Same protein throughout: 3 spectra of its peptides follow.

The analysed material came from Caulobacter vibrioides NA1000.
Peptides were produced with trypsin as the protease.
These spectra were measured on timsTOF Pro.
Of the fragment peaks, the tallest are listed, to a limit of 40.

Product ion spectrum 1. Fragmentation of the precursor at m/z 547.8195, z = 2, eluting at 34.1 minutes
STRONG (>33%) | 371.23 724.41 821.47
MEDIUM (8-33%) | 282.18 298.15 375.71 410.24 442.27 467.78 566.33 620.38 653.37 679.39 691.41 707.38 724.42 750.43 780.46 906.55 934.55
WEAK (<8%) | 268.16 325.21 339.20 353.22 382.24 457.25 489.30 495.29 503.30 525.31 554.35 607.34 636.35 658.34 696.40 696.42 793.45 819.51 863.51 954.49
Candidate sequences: {"WKPVAAAPLAA": "99%"}
Peak annotations: 371.23: y4, 442.27: y5, 780.46: y9, 653.37: b6, 724.41: b7, 821.47: b8, 934.55: b9, 467.78: b9^2+, 503.30: b10^2+, 353.22: y4-18, 298.15: b2-17, 636.35: b6-17, 707.38: b7-17, 696.42: a7, 906.55: a9, 282.18: internal-APL, 339.20: internal-PVAA, 410.24: internal-PVAAA

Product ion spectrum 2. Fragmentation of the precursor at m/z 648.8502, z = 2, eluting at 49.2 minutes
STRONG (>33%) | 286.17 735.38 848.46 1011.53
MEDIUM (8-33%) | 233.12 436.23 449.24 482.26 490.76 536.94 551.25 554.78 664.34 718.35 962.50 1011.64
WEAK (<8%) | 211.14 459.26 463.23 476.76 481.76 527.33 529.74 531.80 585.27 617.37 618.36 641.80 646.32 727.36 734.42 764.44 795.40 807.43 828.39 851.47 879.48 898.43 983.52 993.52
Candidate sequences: {"NHAIDLALYPLG": "99%"}
Peak annotations: 286.17: y3, 449.24: y4, 436.23: b4, 551.25: b5, 664.34: b6, 735.38: b7, 848.46: b8, 1011.53: b9, 554.78: b10^2+, 646.32: b6-18, 718.35: b7-17, 993.52: b9-18, 983.52: a9, 211.14: internal-PL

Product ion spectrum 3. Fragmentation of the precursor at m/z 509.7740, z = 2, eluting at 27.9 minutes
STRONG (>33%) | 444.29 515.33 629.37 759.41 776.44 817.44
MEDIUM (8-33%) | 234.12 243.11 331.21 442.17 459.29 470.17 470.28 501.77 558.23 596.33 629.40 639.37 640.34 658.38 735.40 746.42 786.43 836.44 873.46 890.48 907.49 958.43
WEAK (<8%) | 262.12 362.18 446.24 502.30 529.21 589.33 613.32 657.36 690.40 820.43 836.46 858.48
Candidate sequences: {"GANFNAIVGR": "99%"}
Peak annotations: 331.21: y3, 444.29: y4, 515.33: y5, 629.37: y6, 776.44: y7, 890.48: y8, 243.11: b3, 759.41: y7-17, 873.46: y8-17, 558.23: b6-17, 234.12: internal-NF-28, 262.12: internal-NF, 446.24: internal-FNAI

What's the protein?
Probable glycine dehydrogenase (decarboxylating) subunit 2 (gcvPB, Q9A354).

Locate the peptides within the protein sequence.
NHAIDLALYPLG (90-101), GANFNAIVGR (270-279), WKPVAAAPLAA (513-523).

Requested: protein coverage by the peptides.
The protein has 524 residues and they cover 33 of them (6%).